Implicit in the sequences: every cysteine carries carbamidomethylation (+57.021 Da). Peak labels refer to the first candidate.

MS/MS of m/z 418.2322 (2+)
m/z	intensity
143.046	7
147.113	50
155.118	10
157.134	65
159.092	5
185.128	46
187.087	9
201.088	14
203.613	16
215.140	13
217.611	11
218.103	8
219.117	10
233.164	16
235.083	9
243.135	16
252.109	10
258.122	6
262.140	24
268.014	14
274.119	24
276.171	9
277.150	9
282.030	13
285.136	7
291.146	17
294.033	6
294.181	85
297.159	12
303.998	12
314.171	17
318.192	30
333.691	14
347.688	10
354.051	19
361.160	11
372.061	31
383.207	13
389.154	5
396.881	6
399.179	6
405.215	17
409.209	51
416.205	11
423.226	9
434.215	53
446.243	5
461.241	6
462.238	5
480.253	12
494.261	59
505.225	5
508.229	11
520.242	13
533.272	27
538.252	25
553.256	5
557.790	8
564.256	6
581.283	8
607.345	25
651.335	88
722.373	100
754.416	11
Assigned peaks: {"y6": 722.37, "y5": 651.34, "a2": 157.13, "y3": 409.21, "y1": 147.11, "b2": 185.13, "y4": 538.25, "y2": 262.14, "internal-ALE": 314.17, "y4-H2O": 520.24, "internal-ALEF": 461.24}
Top candidate: IALEFDK (0.99)
PTMs: none | Elemental formula: C39H62N8O12 | Calculated monoisotopic mass: 834.4487 Da | Precursor mass error: +1.3 ppm | Bond coverage: 6 of 6 | Source protein: Serine beta-lactamase-like protein LACTB, mitochondrial (LACTB, P83095) | Species: Bos taurus | Order not shown by the fragments: none
Probable co-eluting peptide: M[+15.9949]VNHFIAEFK/3 at m/z 417.88, with y2 294.18, y3 423.23, y4 494.26, y5 607.35, y6 754.42

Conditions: The material is from Bos taurus. Sample conditions: material: hypothalamic arcuate nucleus. Proteins were cut into peptides with trypsin. Fragmentation: HCD; instrument: Q Exactive HF.